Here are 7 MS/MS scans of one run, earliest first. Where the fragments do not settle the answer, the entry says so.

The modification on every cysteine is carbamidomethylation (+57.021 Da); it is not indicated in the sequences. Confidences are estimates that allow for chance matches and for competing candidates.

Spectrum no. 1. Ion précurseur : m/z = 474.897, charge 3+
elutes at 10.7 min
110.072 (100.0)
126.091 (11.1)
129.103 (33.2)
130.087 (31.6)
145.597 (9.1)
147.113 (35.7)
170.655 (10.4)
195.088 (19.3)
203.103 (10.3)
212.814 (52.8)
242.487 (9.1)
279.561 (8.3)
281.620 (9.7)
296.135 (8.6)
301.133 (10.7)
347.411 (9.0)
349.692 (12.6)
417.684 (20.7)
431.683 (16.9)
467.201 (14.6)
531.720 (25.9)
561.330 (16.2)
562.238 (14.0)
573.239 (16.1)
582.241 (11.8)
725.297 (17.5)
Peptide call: HGTHEYHAETIK, probability 99%
Mods: none
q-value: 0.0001
Protein's organism: Homo sapiens
Precursor neutral mass: 1421.669 Da
Specificity: one end was not made by the enzyme
Identified fragments: imm. H = 110.072, y1 = 147.113, y1-H2O = 129.103, y1-NH3 = 130.087, b9++ = 531.720, b2 = 195.088, b6 = 725.297, b7++ = 431.683, y5 = 561.330, b10-H2O++ = 573.239, b8++ = 467.201, b5 = 562.238, y6++ = 349.692, b10++ = 582.241, b5++ = 281.620, b3 = 296.135

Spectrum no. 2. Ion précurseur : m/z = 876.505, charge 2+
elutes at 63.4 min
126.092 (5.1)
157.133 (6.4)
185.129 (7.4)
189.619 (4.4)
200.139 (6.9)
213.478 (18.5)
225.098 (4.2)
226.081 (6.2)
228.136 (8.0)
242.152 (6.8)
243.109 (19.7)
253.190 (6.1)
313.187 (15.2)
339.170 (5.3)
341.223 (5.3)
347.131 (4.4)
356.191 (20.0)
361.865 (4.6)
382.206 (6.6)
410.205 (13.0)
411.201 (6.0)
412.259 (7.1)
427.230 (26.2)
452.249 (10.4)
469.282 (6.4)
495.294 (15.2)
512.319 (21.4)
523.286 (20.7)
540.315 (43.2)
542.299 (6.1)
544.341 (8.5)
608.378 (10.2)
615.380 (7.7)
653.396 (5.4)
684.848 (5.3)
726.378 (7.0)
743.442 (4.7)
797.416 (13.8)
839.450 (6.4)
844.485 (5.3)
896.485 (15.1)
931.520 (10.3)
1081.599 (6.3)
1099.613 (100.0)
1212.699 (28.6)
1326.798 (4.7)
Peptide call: ALQNIIPASTGAAK(ac)AVGK, probability 75% or ALQNIIPASTGAAKAVGK(ac), probability 20%
Protein's organism: Homo sapiens
Precursor neutral mass: 1750.995 Da
Identified fragments (first sequence): y12 = 1099.613, b5 = 540.315, y13 = 1212.699, b4 = 427.230, a5 = 512.319, b5-NH3 = 523.286, internal-LQN = 356.191, internal-QN = 243.109, b3 = 313.187, b4-NH3 = 410.205, y10 = 931.520, y5 = 544.341, internal-NI = 228.136, y6 = 615.380, b2 = 185.129, internal-AK(ac)AV = 412.259, internal-NI-CO = 200.139, internal-LQ = 242.152, a2 = 157.133, y12-H2O = 1081.599, b6 = 653.396, y9 = 844.485, imm. K(ac)-NH3 = 126.092, y8 = 743.442

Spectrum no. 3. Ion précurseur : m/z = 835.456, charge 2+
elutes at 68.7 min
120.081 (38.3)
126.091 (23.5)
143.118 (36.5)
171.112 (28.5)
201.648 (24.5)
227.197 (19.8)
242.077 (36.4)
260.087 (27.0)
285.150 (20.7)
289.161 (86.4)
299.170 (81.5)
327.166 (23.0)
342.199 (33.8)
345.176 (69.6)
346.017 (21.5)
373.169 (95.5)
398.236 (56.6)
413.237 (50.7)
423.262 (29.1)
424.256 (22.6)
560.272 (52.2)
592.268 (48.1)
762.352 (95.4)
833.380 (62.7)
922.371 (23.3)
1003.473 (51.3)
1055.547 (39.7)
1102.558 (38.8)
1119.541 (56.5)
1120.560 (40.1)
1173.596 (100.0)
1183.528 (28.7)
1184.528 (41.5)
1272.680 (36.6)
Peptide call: GLQVVAVK(ac)APGFGDNR, probability 99%
Mods: acetylation on K8
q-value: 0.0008
Protein's organism: Homo sapiens
Precursor neutral mass: 1668.897 Da
Specificity: one end was not made by the enzyme
Identified fragments: y11 = 1173.596, y7 = 762.352, y2 = 289.161, b3 = 299.170, y8 = 833.380, b4 = 398.236, y10 = 1102.558, imm. F = 120.081, y12 = 1272.680, a2 = 143.118, b2 = 171.112, imm. K(ac)-NH3 = 126.091

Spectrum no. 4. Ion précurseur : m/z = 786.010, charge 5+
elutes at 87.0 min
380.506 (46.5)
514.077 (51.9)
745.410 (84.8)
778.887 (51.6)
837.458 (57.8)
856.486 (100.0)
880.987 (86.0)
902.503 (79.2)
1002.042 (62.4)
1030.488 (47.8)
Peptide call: no reliable match
Precursor neutral mass: 3925.014 Da

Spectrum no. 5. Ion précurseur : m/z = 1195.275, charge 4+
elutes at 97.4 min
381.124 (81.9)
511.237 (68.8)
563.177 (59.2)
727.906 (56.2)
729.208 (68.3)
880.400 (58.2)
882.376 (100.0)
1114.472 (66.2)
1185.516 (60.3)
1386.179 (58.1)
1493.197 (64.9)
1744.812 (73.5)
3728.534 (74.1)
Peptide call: GYCVMLGYWGEPQKTEEAVDQDKWYWTGDVATMNEQGFCK at M+1, probability 60% or something unlisted, probability 40%
Precursor neutral mass: 4777.071 Da (M+1 peak)
Identified fragments: y7 = 882.376, b3 = 381.124, y4 = 511.237, y9 = 1114.472, y10 = 1185.516

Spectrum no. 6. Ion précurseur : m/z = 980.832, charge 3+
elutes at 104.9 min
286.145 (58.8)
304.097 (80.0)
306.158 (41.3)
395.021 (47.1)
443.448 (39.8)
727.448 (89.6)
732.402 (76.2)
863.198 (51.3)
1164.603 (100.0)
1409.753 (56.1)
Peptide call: EVGVYEALK(ac)DDSWLKGEFVTTVQQR at M+1, probability 35% or EVGVYEALKDDSWLK(ac)GEFVTTVQQR at M+1, probability 25% or something unlisted, probability 40%
Precursor neutral mass: 2939.474 Da (M+1 peak)
Identified fragments (first sequence): y10 = 1164.603, y6 = 732.402, b3 = 286.145

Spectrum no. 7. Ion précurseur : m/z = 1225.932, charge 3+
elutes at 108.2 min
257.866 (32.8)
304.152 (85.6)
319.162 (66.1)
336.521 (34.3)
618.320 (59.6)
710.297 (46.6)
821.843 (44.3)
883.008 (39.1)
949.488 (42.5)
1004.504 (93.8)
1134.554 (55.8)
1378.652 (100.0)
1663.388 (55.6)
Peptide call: HVGPGVLSMANAGPNTNGSQFFICTIK(ac)TDWLDGK at M+1, probability 60% or something unlisted, probability 40%
Precursor neutral mass: 3674.774 Da (M+1 peak)
Identified fragments: y11 = 1378.652, y8 = 1004.504, y3 = 319.162, y5 = 618.320, b12 = 1134.554, b10 = 949.488

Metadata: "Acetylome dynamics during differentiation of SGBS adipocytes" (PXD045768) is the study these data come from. This one is from Homo sapiens. The study follows how protein lysine acetylation changes as human SGBS preadipocytes differentiate into mature adipocytes. Cells were sampled at the start of differentiation (day 0), at an intermediate stage (day 6) and at the end (day 12), in triplicate. Acetylated peptides were enriched and measured by label-free proteomics alongside the complementary proteome. Experimental condition: strain: SGBS; material: differentiating adipocytes (cells); treatment: adipogenic differentiation; extract: acetyl-lysine immunoaffinity enriched peptides. Protein cleavage by trypsin. Mass spectrometer used: Q Exactive HF.